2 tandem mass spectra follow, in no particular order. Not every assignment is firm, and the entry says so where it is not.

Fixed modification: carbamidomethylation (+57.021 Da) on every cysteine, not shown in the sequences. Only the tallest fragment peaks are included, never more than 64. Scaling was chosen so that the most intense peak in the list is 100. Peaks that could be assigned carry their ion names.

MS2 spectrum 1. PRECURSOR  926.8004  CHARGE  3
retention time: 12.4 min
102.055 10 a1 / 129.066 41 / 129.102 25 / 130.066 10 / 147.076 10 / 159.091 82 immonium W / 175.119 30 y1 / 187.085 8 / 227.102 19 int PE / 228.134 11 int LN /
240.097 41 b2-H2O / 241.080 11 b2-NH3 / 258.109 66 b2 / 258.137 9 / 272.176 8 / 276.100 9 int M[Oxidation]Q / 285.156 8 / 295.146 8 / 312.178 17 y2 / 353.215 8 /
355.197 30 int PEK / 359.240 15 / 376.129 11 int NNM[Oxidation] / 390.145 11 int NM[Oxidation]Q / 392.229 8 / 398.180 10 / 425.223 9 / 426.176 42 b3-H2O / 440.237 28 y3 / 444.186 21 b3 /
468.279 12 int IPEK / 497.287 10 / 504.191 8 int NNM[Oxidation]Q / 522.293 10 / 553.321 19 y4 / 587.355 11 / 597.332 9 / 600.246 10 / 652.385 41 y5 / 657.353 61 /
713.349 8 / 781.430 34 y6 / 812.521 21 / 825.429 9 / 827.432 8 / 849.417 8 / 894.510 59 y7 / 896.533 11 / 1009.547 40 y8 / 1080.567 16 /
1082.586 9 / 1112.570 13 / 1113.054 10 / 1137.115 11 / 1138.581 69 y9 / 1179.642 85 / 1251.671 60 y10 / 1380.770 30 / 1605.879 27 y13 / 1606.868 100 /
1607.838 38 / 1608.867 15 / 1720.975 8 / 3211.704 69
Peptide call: EQWLNNM[Oxidation]QIPEKLEDLEVIQHR [99%]
Precursor mass error: -0.5 ppm
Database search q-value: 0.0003

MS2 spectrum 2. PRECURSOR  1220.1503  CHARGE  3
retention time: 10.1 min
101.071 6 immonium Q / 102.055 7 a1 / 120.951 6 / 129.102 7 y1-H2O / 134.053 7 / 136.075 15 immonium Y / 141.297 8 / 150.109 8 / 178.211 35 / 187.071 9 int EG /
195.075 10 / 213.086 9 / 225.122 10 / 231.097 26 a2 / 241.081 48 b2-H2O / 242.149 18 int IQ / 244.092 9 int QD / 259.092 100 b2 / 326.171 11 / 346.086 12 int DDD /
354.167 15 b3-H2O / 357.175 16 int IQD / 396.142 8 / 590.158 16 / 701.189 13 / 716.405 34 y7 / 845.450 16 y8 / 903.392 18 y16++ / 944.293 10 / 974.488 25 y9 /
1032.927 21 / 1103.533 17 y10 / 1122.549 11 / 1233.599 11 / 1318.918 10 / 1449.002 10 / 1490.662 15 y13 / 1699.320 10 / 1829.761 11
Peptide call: EEIQDEEDDDDYVEEGEEEEEEEEGGLRGEK [60%]

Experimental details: Digestion was done with trypsin. The mass spectrometer was Orbitrap Fusion Lumos.